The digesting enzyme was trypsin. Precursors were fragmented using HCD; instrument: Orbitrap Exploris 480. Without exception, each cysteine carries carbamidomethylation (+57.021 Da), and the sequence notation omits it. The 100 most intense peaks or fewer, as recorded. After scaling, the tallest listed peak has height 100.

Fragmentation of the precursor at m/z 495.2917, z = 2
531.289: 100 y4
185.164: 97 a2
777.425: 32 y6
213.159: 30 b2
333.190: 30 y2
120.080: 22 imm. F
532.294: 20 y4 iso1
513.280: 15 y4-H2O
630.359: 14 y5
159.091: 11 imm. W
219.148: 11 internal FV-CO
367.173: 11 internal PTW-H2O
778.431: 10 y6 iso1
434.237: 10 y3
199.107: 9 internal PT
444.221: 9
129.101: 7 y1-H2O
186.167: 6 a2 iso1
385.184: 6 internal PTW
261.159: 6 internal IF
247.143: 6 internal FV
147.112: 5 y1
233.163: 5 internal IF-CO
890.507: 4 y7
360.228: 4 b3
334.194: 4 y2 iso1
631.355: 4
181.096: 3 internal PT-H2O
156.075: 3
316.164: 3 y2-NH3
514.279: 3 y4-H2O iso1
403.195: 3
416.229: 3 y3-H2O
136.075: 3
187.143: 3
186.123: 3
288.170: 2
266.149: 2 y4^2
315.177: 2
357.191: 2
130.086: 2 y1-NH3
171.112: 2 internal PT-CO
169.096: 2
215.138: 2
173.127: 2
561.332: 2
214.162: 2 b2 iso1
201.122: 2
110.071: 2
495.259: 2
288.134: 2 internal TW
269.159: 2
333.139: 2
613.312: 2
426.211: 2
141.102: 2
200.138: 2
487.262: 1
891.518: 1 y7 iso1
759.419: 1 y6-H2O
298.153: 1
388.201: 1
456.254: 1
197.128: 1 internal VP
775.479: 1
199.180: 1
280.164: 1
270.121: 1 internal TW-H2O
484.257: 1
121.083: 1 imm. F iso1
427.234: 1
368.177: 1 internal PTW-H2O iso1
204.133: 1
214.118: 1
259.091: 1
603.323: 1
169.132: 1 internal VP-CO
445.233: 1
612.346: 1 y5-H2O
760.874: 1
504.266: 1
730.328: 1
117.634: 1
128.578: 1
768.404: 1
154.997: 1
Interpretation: VIFVPTWK [99%]
Modified residues: none | Formula: C51H76N10O10 | Calculated mass: 988.5746 Da | Precursor error: -5.8 ppm | Intensity explained: 86% | Backbone bonds with an ion: 7 of 7 | Measured neutral mass: 988.569 Da | Order not fixed by the main ion series: none